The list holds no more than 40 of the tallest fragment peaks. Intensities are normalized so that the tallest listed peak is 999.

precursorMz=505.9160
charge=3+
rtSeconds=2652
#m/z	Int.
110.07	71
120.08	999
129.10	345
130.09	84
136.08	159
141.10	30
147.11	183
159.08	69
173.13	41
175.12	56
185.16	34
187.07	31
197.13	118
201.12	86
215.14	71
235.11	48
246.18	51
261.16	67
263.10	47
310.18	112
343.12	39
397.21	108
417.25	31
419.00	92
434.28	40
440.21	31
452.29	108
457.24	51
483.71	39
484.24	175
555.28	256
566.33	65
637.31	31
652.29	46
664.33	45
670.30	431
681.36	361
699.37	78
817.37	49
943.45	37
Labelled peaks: 120.08 [imm F], 129.10 [y1-H2O], 130.09 [y1-NH3], 136.08 [imm Y], 147.11 [y1], 159.08 [internal AS], 187.07 [internal DA], 215.14 [a2], 235.11 [internal DF-CO], 263.10 [internal DF], 310.18 [y2], 397.21 [y3], 452.29 [b4-H2O], 457.24 [internal KVND], 484.24 [y4], 555.28 [y5], 566.33 [b5-H2O], 637.31 [y11++], 652.29 [y6-H2O], 670.30 [y6], 681.36 [b6-H2O], 699.37 [b6], 817.37 [y7], 943.45 [b8-H2O]
Rank 1: EIKVNDFDASSYK [almost certain]
Calculated mass: 1514.7253 Da | Error: +0.6 ppm | Explained intensity: 82% | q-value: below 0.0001 | Protein's organism: Nasonia vitripennis | Order not shown by the fragments: E1-I2, K3-D6

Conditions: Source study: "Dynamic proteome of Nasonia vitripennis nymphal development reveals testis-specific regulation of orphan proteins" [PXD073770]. The biological material was derived from Nasonia vitripennis. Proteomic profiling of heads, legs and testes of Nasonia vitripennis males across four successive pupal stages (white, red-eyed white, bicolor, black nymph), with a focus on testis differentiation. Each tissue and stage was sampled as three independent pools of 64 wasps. Proteins were subjected to digestion with trypsin. Instrument used: Q Exactive HF.